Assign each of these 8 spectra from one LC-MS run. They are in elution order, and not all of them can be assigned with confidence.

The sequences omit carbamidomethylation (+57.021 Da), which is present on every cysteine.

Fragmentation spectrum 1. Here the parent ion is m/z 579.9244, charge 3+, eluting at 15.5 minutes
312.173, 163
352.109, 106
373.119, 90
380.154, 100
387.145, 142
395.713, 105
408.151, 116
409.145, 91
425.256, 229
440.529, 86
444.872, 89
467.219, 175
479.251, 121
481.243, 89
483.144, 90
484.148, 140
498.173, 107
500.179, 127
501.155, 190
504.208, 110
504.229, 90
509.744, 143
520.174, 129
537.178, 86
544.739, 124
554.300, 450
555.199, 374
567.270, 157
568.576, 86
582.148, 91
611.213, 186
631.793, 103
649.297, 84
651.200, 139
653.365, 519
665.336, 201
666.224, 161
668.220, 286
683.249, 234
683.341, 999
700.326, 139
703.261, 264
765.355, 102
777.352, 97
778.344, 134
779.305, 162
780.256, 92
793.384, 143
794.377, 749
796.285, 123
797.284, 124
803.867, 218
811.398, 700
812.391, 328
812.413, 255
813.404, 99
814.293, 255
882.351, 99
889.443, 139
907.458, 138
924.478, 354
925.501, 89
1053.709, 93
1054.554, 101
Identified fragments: 312.17 (y2); 387.15 (internal EEQ); 425.26 (y3); 483.14 (b4-H2O); 501.16 (b4); 554.30 (y4); 668.22 (b6-H2O); 683.34 (y5); 793.38 (y6-H2O); 794.38 (y6-NH3); 796.29 (b7-H2O); 797.28 (b7-H2O M+1); 803.87 (y13++); 811.40 (y6); 814.29 (b7); 907.46 (y7-NH3); 924.48 (y7)
Hits:
1) MQ(-17.03)EEQGQLQEELHR (40%)
2) MQEEQGQ(-17.03)LQEELHR (20%)
3) MQEEQ(-17.03)GQLQEELHR (10%)
These differ only in where the modification sits.
Observed mass: 1736.751 Da

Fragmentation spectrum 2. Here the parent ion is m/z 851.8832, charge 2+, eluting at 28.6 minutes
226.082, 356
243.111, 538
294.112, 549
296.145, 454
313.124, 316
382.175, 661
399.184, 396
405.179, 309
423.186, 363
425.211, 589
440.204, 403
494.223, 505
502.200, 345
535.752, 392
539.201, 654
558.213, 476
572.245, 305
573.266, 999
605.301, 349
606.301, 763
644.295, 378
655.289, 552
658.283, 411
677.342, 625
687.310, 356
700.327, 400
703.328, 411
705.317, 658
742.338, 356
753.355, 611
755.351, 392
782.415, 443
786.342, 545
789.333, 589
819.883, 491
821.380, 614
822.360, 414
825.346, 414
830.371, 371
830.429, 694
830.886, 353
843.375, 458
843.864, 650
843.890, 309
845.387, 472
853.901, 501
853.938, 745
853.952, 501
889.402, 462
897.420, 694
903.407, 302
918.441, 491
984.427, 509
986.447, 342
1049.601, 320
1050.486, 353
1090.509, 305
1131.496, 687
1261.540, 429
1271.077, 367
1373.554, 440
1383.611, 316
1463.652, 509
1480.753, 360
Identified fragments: 226.08 (b2-NH3); 243.11 (b2); 405.18 (y3-H2O); 423.19 (y3); 425.21 (b4-H2O); 440.20 (y7-H2O++); 494.22 (y4); 687.31 (y11++); 705.32 (b12++); 786.34 (y13-NH3++); 789.33 (b7-NH3); 819.88 (parent-CH4SO++); 843.38 (parent-NH3++); 889.40 (b8-H2O); 897.42 (y7); 984.43 (y8); 1131.50 (y9)
Hits:
1) NQSLEFSTMK(+43.01)AEM(+15.99)K (35%)
Observed mass: 1701.752 Da

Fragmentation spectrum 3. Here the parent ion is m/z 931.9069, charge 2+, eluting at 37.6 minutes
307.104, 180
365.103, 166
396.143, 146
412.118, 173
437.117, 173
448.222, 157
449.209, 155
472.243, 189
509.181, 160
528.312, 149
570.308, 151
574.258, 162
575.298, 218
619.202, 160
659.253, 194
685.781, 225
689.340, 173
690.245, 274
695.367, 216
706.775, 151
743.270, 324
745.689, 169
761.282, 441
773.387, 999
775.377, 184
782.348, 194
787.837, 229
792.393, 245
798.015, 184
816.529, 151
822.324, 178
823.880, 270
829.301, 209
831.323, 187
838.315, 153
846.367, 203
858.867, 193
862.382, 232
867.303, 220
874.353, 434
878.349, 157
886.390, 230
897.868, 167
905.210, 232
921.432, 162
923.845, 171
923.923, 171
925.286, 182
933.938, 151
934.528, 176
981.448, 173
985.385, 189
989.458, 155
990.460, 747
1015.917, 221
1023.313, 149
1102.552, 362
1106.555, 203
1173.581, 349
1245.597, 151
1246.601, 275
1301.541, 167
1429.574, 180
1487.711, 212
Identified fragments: 448.22 (y3); 619.20 (b6); 690.25 (b7); 743.27 (b8-H2O); 761.28 (b8); 773.39 (y6); 823.88 (y15++); 846.37 (a9); 858.87 (y16-NH3++); 874.35 (b9); 985.39 (b10-H2O); 989.46 (y8); 1102.55 (y9); 1173.58 (y10)
Hits:
1) ESCGGQAAIESPN(+0.98)LCLR (80%)
2) ESCGGQAAIESPNLCLR(+0.98) (10%)
These differ only in where the modification sits.
Observed mass: 1861.799 Da

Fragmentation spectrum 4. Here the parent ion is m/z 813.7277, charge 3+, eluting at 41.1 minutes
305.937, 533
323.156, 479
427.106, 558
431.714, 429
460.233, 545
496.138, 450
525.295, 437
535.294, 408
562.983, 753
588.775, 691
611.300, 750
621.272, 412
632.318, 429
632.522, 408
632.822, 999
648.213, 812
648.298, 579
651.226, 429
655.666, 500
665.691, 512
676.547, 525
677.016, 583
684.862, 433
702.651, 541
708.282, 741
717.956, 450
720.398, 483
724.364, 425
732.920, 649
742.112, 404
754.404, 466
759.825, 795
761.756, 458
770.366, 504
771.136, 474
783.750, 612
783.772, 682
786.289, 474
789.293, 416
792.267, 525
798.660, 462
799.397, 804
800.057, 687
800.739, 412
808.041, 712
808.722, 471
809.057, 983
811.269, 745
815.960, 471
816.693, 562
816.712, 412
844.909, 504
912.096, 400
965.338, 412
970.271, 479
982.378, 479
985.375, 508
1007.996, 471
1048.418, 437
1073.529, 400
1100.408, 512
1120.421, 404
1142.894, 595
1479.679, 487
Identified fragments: 648.30 (b6-H2O); 1479.68 (b13)
Hits:
1) ISYQSSSAEERQLNSGEKGIQK (30%)
Observed mass: 2438.161 Da

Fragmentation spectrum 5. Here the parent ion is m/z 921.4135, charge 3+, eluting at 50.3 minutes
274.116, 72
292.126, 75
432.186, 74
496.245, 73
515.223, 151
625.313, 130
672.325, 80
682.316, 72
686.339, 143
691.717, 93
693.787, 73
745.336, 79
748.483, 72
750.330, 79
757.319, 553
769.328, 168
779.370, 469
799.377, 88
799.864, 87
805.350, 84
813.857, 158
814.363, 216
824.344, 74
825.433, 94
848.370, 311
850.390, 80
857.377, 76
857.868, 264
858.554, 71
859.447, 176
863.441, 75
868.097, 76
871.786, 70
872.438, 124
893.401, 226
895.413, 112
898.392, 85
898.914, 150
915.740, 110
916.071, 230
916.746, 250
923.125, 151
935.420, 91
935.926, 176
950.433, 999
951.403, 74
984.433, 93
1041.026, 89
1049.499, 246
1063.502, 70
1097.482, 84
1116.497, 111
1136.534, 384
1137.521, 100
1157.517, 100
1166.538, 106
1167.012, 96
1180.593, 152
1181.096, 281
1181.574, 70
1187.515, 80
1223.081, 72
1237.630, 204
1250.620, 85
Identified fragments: 432.19 (b4); 515.22 (b5-H2O); 625.31 (y12++); 682.32 (y6); 757.32 (b13++); 779.37 (y7); 805.35 (b14-NH3++); 813.86 (b14++); 814.36 (b14++ M+1); 848.37 (b15-H2O++); 857.38 (b15++); 893.40 (y8); 898.39 (b16-NH3++); 915.74 (parent-NH3+++); 916.07 (parent-NH3+++ M+1); 935.42 (b17++); 935.93 (b17++ M+1); 950.43 (y9); 1049.50 (y10); 1136.53 (y11); 1157.52 (y21-NH3++)
Hits:
1) SACLTNTIHCPEELSVGNPEGAFMK (90%)
Observed mass: 2761.219 Da

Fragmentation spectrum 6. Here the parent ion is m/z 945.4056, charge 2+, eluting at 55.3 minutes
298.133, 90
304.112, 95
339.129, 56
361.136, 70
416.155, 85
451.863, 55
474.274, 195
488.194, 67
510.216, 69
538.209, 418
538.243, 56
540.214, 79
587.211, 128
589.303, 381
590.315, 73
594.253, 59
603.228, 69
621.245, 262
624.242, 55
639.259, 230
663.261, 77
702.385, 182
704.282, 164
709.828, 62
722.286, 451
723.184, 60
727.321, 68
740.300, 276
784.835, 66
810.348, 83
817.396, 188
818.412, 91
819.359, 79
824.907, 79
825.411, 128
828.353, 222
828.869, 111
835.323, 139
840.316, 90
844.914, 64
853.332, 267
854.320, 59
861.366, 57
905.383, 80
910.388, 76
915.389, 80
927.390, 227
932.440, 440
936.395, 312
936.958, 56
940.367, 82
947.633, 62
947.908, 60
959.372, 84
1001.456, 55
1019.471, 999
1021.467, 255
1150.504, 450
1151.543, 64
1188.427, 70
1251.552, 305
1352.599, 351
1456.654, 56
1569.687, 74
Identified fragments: 304.11 (internal SDT); 474.27 (y3); 510.22 (a5); 538.21 (b5); 589.30 (y4); 621.25 (b6-H2O); 639.26 (b6); 702.39 (y5); 722.29 (b7-H2O); 727.32 (y12++); 740.30 (b7); 784.84 (y13++); 817.40 (y6); 819.36 (y14-H2O++); 828.35 (y14++); 853.33 (b8-H2O); 932.44 (y7); 936.40 (parent-H2O++); 940.37 (b9-H2O); 1001.46 (y8-H2O); 1019.47 (y8); 1150.50 (y9); 1188.43 (b11); 1251.55 (y10); 1352.60 (y11)
Hits:
1) AYSDTTTMSDDIDWLR (99%)
Observed mass: 1888.797 Da

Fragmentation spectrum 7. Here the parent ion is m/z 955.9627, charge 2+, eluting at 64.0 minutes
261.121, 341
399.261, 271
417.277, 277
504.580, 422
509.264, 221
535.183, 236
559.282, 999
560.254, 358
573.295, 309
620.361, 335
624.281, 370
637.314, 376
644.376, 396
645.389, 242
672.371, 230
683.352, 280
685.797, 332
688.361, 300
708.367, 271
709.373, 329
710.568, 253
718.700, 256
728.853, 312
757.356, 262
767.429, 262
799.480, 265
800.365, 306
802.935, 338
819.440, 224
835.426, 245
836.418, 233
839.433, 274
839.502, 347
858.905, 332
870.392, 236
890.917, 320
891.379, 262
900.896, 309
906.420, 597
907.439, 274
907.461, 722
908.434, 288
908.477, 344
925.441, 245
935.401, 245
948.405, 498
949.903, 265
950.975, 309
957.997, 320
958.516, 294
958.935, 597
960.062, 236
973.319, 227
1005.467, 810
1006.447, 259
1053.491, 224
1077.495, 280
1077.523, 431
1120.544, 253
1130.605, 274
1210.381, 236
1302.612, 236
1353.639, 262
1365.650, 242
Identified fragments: 559.28 (b6); 672.37 (b7); 835.43 (b8); 1005.47 (y8)
Hits:
1) VPAFSGLYAPYWEPSAR (65%)
Observed mass: 1909.911 Da

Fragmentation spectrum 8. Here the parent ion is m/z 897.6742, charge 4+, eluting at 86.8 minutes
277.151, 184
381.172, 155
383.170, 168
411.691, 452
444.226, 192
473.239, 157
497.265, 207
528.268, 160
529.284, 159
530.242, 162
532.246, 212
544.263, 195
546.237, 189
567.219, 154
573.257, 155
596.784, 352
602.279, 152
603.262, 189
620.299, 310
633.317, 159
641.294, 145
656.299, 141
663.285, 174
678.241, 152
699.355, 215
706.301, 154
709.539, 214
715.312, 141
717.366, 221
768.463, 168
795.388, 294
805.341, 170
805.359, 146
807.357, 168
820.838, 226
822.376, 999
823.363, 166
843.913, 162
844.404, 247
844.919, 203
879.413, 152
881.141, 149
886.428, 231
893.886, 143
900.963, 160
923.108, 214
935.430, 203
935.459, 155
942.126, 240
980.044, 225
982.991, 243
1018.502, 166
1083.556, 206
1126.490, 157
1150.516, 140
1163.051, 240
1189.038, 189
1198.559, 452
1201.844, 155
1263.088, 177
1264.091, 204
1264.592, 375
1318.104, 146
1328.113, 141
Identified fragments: 444.23 (internal MALQ); 602.28 (b6-H2O); 603.26 (b6-NH3); 620.30 (b6); 699.36 (y6); 795.39 (y14++); 805.36 (b8-NH3); 822.38 (b8); 844.92 (y15++); 935.46 (b9); 982.99 (y17++); 1018.50 (y18++); 1163.05 (y20++); 1198.56 (y21++); 1263.09 (y22++); 1318.10 (y23-H2O++)
Hits:
1) FQSSAVMALQEACEAYLVGLFEDTN(+0.98)LCAIHAK (75%)
Observed mass: 3586.668 Da

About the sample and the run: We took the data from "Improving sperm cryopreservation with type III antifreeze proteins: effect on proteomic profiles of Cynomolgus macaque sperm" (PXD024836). Sample details: organism: Macaca fascicularis; material: sperm. The proteins were cleaved with trypsin. Spectra from timsTOF Pro.